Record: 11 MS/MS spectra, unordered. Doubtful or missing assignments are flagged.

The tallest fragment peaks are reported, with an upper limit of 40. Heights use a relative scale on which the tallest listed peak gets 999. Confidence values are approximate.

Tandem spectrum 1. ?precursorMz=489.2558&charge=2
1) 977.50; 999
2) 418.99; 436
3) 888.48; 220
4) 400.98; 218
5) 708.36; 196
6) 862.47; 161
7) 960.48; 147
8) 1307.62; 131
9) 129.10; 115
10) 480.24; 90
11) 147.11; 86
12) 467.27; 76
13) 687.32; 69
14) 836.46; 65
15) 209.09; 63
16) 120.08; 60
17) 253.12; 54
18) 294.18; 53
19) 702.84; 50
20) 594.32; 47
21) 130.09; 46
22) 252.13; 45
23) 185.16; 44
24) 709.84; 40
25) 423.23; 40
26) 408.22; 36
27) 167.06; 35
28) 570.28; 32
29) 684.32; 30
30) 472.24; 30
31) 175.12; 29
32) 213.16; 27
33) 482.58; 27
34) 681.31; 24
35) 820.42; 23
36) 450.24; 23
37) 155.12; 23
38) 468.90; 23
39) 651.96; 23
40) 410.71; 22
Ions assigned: 147.11 is y1 | 294.18 is y2 | 408.22 is y3 | 594.32 is y5 | 708.36 is y6 | 836.46 is y7 | 570.28 is b5 | 684.32 is b6 | 129.10 is y1-H2O | 130.09 is y1-NH3 | 252.13 is b2-H2O | 253.12 is b2-NH3 | 480.24 is p-H2O++ | 977.50 is p | 120.08 is F immonium
Assignment: [Delta:H(2)C(2)]-DKNSVNFK (fairly high)

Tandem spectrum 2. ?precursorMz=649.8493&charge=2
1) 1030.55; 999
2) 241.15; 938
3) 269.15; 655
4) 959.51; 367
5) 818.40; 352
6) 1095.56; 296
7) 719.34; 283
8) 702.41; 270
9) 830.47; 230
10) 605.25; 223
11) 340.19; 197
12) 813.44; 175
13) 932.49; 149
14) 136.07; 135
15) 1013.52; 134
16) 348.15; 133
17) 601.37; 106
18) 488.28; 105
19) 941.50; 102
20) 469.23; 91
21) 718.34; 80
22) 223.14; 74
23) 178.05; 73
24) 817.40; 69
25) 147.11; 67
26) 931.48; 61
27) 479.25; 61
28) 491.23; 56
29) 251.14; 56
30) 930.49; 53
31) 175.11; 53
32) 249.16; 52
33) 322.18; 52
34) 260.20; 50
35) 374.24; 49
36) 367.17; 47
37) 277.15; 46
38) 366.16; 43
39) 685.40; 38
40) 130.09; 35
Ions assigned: 147.11 is y1 | 260.20 is y2 | 374.24 is y3 | 488.28 is y4 | 601.37 is y5 | 702.41 is y6 | 830.47 is y7 | 959.51 is y8 | 1030.55 is y9 | 269.15 is b2 | 340.19 is b3 | 469.23 is b4 | 130.09 is y1-NH3 | 685.40 is y6-NH3 | 813.44 is y7-NH3 | 941.50 is y8-H2O | 1013.52 is y9-NH3 | 251.14 is b2-H2O | 322.18 is b3-H2O | 241.15 is a2
Assignment: [Delta:H(2)C(2)]-ELAEQTLNNIK (fairly high)

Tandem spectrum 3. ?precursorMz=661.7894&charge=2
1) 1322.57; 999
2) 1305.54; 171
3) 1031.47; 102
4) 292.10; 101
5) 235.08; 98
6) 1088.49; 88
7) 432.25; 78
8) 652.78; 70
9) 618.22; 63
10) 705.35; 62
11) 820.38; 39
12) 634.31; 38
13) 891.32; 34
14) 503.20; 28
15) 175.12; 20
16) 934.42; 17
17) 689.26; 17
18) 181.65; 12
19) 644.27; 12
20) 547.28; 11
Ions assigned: 175.12 is y1 | 432.25 is y4 | 547.28 is y5 | 634.31 is y6 | 705.35 is y7 | 820.38 is y8 | 934.42 is y9 | 1031.47 is y10 | 1088.49 is y11 | 235.08 is b2 | 292.10 is b3 | 503.20 is b5 | 618.22 is b6 | 689.26 is b7 | 891.32 is b9 | 652.78 is p-H2O++ | 1322.57 is p
Assignment: HN[Ammonia-loss]GPNDASDGTVR (medium)

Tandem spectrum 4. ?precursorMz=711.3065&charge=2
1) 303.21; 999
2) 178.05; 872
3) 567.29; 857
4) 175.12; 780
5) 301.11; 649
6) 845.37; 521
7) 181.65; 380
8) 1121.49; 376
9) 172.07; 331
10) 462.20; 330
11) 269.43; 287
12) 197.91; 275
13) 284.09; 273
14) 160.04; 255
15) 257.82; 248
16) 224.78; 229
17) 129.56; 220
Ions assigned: 175.12 is y1 | 303.21 is y2 | 567.29 is y4 | 845.37 is y6 | 1121.49 is y8 | 172.07 is b2 | 301.11 is b3 | 284.09 is b3-NH3
Assignment: GNEFEDYC[Trioxidation]LKR (fairly high)

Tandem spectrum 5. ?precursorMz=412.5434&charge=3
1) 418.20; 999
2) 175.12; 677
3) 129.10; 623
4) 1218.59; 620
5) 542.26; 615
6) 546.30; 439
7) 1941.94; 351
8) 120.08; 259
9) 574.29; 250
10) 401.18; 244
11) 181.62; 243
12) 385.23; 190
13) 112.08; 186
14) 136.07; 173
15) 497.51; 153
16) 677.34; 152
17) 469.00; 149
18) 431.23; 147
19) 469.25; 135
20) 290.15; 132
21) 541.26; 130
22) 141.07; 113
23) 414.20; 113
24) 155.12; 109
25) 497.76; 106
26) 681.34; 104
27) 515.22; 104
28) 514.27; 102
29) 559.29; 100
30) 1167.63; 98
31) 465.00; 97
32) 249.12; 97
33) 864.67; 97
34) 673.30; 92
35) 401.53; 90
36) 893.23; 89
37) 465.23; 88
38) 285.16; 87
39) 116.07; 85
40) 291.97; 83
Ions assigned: 175.12 is y1 | 290.15 is y2 | 418.20 is y3 | 546.30 is y4 | 677.34 is y5 | 541.26 is y8++ | 155.12 is b1 | 431.23 is b3 | 559.29 is b4 | 401.18 is y3-NH3 | 285.16 is b2-NH3 | 414.20 is b3-NH3 | 542.26 is b4-NH3 | 673.30 is b5-NH3 | 465.23 is b7-NH3++ | 120.08 is F immonium
Assignment: [Delta:H(2)C(2)]-KFEQMKQDR (fairly high)

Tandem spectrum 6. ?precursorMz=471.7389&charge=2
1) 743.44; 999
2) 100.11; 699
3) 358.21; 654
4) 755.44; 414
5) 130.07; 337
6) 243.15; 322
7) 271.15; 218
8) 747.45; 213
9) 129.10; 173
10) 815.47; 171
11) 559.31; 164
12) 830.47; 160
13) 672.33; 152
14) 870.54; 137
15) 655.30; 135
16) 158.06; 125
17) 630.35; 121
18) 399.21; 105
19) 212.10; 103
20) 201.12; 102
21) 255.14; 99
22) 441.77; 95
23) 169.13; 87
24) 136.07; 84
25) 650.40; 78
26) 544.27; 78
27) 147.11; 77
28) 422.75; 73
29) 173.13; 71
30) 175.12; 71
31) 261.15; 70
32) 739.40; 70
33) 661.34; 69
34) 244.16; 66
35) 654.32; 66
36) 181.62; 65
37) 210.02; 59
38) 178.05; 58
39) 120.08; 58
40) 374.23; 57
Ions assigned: 147.11 is y1 | 261.15 is y2 | 358.21 is y3 | 544.27 is y5 | 672.33 is y6 | 158.06 is b1 | 271.15 is b2 | 399.21 is b3 | 129.10 is y1-H2O | 654.32 is y6-H2O | 655.30 is y6-NH3 | 130.07 is a1 | 243.15 is a2
Assignment: [Delta:H(2)C(2)]-MLQADPNK (fairly high)

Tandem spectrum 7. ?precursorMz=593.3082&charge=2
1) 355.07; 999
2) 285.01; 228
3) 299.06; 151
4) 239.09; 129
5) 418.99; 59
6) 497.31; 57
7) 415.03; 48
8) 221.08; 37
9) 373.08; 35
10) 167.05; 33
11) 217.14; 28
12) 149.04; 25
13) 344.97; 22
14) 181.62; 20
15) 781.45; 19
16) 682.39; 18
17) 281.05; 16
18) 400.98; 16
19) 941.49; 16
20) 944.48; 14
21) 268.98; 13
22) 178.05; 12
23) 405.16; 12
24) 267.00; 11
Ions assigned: 497.31 is y4 | 682.39 is y6 | 781.45 is y7 | 941.49 is y8 | 405.16 is b3 | 217.14 is a2
Assignment: MLC[Carbamidomethyl]VNAPPK[Formyl]K (very low); or MLC[Carbamidomethyl]VNAPPKK[Formyl] (very low)

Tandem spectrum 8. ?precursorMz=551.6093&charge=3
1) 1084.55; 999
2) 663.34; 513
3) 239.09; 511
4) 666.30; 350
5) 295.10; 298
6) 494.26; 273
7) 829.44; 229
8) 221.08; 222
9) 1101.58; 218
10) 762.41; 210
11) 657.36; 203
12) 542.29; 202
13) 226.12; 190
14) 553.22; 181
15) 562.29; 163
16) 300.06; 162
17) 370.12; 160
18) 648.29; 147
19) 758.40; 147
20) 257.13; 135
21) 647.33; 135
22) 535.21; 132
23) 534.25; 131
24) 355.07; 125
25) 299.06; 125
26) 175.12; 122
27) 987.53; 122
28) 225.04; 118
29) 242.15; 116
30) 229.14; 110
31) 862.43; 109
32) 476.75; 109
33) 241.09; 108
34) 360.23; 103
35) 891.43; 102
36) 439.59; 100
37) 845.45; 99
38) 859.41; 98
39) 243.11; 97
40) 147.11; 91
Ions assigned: 175.12 is y1 | 360.23 is y3 | 562.29 is y5 | 663.34 is y6 | 762.41 is y7 | 494.26 is y9++ | 553.22 is b4 | 666.30 is b5 | 535.21 is b4-H2O | 648.29 is b5-H2O
Assignment: [Delta:H(2)C(2)]-M[Oxidation]HNQIPQVTSDGKR (medium)

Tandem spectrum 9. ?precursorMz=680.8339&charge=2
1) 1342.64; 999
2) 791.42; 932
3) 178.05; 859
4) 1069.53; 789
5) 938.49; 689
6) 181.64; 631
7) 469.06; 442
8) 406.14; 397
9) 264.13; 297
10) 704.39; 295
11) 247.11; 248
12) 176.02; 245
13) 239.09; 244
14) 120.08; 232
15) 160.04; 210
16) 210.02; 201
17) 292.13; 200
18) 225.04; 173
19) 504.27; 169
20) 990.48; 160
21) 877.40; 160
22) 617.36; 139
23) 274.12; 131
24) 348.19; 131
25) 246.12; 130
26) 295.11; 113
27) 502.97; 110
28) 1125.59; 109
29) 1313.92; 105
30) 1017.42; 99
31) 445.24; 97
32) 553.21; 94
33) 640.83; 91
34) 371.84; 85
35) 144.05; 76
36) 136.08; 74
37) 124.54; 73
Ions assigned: 348.19 is y3 | 504.27 is y4 | 617.36 is y5 | 704.39 is y6 | 791.42 is y7 | 938.49 is y8 | 1069.53 is y9 | 292.13 is b2 | 274.12 is b2-H2O | 406.14 is b3-NH3 | 553.21 is b4-NH3 | 264.13 is a2 | 295.11 is int. YM | 120.08 is F immonium | 136.08 is Y immonium
Assignment: QYMFSSLK[Formyl]NSK (fairly high)

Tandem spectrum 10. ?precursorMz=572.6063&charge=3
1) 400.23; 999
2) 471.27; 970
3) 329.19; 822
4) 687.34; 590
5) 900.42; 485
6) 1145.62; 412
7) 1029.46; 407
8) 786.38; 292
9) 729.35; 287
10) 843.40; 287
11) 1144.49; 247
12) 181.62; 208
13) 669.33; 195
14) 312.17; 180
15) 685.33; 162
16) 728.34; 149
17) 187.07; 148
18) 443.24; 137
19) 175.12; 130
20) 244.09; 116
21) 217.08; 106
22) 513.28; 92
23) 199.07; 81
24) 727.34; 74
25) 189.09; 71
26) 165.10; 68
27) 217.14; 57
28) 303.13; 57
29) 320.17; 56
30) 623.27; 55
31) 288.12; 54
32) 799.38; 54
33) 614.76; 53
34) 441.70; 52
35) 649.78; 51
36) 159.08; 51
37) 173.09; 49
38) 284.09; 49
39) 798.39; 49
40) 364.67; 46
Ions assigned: 175.12 is y1 | 329.19 is y3 | 165.10 is y3++ | 400.23 is y4 | 471.27 is y5 | 687.34 is y7 | 244.09 is b3 | 513.28 is b5 | 685.33 is b7 | 786.38 is b8 | 843.40 is b9 | 900.42 is b10 | 1029.46 is b11 | 1144.49 is b12 | 623.27 is b13++ | 312.17 is y3-NH3 | 669.33 is y7-H2O | 728.34 is y15-NH3++ | 614.76 is b13-NH3++ | 159.08 is int. TG | 173.09 is int. TA | 187.07 is int. GE | 189.09 is int. DT-CO | 199.07 is int. DT-H2O | 217.08 is int. DT | 288.12 is int. DTA
Assignment: GGEIRGDTGGEDTAAPGR (fairly high)

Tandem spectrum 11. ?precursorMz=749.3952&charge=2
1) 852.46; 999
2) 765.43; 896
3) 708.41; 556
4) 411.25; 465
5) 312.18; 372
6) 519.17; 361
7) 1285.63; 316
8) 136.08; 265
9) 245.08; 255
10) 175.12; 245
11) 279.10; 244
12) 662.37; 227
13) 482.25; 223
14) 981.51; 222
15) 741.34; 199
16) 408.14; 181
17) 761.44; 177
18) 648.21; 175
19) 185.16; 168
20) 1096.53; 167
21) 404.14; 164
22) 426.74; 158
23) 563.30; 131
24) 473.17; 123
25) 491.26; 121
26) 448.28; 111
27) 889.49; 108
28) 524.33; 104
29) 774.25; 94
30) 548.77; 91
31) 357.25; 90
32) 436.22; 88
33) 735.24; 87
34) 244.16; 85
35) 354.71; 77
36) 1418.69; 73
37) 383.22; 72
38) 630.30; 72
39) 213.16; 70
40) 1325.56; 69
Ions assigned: 448.28 is y4 | 563.30 is y5 | 662.37 is y6 | 761.44 is y7 | 889.49 is y8 | 1285.63 is y12 | 213.16 is b2 | 185.16 is a2
Assignment: VLN[Ammonia-loss]GNQQVVDTSLK (very low); or VLNGN[Ammonia-loss]QQVVDTSLK (very low); or VLNGNQ[Ammonia-loss]QVVDTSLK (very low)

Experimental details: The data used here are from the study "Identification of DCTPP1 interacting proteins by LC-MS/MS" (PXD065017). Species sampled: Homo sapiens. Protein digestion was performed with trypsin. Instrument: Orbitrap Eclipse. Where isotope peaks gave a fragment's charge, it was converted to its singly charged m/z.